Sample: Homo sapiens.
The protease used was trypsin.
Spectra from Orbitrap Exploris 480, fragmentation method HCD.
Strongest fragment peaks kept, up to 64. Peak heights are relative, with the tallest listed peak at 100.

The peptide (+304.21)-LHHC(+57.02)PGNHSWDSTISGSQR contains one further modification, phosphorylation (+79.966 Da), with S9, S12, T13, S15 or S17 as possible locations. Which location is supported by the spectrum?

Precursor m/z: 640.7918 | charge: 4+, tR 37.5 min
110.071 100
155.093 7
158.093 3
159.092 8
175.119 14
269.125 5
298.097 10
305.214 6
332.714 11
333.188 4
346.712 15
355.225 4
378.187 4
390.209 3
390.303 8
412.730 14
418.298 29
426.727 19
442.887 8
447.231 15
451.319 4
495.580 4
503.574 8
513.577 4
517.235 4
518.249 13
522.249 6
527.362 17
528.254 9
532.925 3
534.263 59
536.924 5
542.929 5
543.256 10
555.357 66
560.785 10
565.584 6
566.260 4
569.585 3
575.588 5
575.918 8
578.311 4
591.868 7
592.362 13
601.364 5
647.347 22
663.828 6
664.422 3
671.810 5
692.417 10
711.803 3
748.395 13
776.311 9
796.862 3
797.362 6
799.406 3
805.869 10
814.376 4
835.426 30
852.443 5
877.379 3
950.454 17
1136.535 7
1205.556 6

Localized to S9: (+304.21)-LHHC(+57.02)PGNHS(+79.97)WDSTISGSQR. For b11+++ at 575.918, y8+ at 835.426 and y9+ at 950.454, S9 gives a match and placement on S12 gives none. For y7+ at 748.395, y8+ at 835.426 and y9+ at 950.454, S9 gives a match and placement on T13 gives none. The evidence from y5+ at 534.263, y6+ at 647.347 and y8+ at 835.426 fits S9 and not S15.

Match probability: 0.99
Matched peaks: 175.119 y1+, 390.209 y3+, 447.231 y4+, 534.263 y5+, 647.347 y6+, 748.395 y7+, 835.426 y8+, 950.454 y9+, 1136.535 y10+, 418.298 b1+, 555.357 b2+, 692.417 b3+, 346.712 b3++, 852.443 b4+, 426.727 b4++, 560.785 b7++, 575.918 b11+++, 158.093 y1-NH3+, 517.235 y5-NH3+, 1205.556 y11-H3PO4+, 671.810 y12-H3PO4++, 663.828 b9-H3PO4++, 814.376 b11-H3PO4++, 390.303 a1+, 527.362 a2+, 664.422 a3+, 269.125 internal PGN, 298.097 internal HC(+57.02), 110.071 Imm-H, 159.092 Imm-W, 305.214 tag ion